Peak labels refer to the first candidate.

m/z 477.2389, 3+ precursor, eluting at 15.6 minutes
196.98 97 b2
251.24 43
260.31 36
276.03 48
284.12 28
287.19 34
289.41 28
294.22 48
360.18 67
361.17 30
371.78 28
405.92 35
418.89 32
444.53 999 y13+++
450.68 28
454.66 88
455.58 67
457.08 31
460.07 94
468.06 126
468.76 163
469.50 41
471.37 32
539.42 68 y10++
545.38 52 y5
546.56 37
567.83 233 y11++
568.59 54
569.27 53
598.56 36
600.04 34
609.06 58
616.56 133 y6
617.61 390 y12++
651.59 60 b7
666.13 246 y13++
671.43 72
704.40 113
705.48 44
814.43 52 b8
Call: VPVGPSNYASHSSK
Conf.: near certain, 99%
Formula: C62H96N18O21; Monoisotopic mass: 1428.6997 Da; Backbone bonds with an ion: 7 of 13; Order not fixed by the main ion series: P5-N7, S10-K14

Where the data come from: Experimental condition: organism: bioreactor sludge metagenome; material: anaerobic bioreactor sludge; extract: SDS-PAGE gel fraction, trypsin digest; method: nanoLC-MS/MS, LTQ-Orbitrap. Protein digestion was performed with trypsin. Fragmentation type: CID. Fragment m/z values are accurate only to about 0.5.